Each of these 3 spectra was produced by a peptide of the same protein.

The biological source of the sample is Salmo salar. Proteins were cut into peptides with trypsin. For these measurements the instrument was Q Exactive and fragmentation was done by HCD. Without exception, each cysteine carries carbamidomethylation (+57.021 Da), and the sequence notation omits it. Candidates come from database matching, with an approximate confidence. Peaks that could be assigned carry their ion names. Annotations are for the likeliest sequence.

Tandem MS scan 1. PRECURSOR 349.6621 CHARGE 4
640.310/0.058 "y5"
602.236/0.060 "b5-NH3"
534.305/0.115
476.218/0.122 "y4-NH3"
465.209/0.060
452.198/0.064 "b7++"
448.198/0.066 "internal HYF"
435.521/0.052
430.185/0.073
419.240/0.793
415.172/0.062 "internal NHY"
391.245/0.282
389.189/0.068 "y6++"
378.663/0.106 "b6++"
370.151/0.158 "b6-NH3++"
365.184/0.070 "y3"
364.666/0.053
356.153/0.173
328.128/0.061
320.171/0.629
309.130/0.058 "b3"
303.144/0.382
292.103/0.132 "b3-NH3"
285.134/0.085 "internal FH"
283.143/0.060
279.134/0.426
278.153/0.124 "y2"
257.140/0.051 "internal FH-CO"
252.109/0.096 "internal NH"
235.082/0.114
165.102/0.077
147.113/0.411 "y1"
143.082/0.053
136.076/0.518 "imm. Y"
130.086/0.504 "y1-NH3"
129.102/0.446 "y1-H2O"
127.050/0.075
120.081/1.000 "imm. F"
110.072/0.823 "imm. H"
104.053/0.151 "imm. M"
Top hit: GNHYFHFQSMK 99%

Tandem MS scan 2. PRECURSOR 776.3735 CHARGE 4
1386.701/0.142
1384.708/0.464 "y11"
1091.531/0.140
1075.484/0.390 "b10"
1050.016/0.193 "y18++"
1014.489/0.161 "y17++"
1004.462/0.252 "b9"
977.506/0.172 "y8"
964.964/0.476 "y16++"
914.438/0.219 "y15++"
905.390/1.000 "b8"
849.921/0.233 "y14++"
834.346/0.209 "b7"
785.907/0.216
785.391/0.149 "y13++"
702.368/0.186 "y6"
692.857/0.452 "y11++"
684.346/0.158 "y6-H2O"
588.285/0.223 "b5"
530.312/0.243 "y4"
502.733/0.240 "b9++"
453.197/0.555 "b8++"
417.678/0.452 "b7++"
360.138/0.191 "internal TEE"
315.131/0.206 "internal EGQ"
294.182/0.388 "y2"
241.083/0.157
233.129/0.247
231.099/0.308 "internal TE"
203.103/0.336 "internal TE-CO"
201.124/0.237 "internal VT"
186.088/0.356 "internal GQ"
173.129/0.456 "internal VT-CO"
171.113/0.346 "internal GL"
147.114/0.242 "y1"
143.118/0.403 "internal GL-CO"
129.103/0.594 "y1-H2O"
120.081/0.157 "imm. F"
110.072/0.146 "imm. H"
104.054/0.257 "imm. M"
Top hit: CKGLEMDAVAVTEEGQPYFFKGDHVFK 99%

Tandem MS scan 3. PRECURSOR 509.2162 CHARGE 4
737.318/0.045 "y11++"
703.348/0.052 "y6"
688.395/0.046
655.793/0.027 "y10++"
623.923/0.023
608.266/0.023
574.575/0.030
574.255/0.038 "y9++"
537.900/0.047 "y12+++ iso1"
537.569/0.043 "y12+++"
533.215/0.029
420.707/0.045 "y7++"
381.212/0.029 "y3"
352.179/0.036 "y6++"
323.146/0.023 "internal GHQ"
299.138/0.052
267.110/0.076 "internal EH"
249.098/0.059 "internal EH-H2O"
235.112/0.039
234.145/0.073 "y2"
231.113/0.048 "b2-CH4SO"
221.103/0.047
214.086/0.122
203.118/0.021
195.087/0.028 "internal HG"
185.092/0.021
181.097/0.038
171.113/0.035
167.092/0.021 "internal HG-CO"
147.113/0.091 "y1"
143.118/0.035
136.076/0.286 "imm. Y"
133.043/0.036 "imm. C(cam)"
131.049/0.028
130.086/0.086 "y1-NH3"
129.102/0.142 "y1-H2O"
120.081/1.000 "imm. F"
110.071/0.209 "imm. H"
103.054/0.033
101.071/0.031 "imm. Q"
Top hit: FM(+15.99)EHYYCFHGHQFSK 99%

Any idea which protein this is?
Hemopexin (hpxa, A0A1S3PQV6).

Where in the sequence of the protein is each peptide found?
CKGLEMDAVAVTEEGQPYFFKGDHVFK (52-78), FMEHYYCFHGHQFSK (207-221), GNHYFHFQSMK (415-425).

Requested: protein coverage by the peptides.
Covered: 53 of 448 residues = 12%.